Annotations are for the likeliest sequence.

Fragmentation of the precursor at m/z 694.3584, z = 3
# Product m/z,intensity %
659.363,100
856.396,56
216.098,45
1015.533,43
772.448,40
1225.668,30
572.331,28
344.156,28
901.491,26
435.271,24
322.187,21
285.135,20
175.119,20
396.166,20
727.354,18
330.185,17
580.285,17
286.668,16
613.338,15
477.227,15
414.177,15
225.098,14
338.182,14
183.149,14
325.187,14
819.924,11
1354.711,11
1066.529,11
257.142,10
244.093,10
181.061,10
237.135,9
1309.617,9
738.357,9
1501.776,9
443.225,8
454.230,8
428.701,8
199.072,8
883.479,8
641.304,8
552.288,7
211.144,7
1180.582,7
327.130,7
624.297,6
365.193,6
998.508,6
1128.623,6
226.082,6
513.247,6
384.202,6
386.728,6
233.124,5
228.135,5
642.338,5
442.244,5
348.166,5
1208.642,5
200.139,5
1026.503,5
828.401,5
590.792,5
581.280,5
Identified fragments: y1 (175.12); y2 (322.19); y3 (435.27); y4 (572.33); y4 2+ (286.67); y5 (659.36); y5 2+ (330.19); y6 (772.45); y6 2+ (386.73); y7 (901.49); y8 (1015.53); y9 (1128.62); y10 (1225.67); y10 2+ (613.34); y11 (1354.71); y12 (1501.78); y13 2+ (819.92); b2 (216.10); b3 (344.16); b4 (443.23); b5 (580.29); b6 (727.35); b7 (856.40); b7 2+ (428.70); b8 2+ (477.23); b9 (1066.53); b10 (1180.58); b10 2+ (590.79); b11 (1309.62); y5-NH3 (642.34); y7-H2O (883.48); y7-H2O 2+ (442.24); y8-NH3 (998.51); y10-NH3 (1208.64); b2-NH3 (199.07); b3-NH3 (327.13); a5 (552.29); a7 (828.40); int. PL-CO (183.15); int. QV-CO (200.14); int. PL (211.14); int. SH (225.10); int. NE-H2O (226.08); int. QV (228.14); int. VH (237.14); int. NE (244.09); int. HF-CO (257.14); int. HF (285.14); int. PLN (325.19); int. ISH (338.18); int. QVH (365.19); int. VHF (384.20); int. HFE-H2O (396.17); int. HFE (414.18); int. EPLN (454.23); int. VHFE (513.25)
First choice: SQQVHFEPLNEISHIFR
P(correct): 99%
Calculated mass: 2080.0490 Da
Mass error: +2.1 ppm
Matched intensity: 94%
Backbone bonds with an ion: 15 of 16
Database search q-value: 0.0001
Measured neutral mass: 2080.053 Da
Residues the ladder does not order: S1-Q2

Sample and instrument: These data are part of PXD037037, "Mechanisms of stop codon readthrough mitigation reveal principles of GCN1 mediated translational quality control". Species in the dataset: Caenorhabditis elegans and Homo sapiens. Proteins were subjected to digestion with trypsin. Instrument: Q Exactive HF (fragmentation by HCD).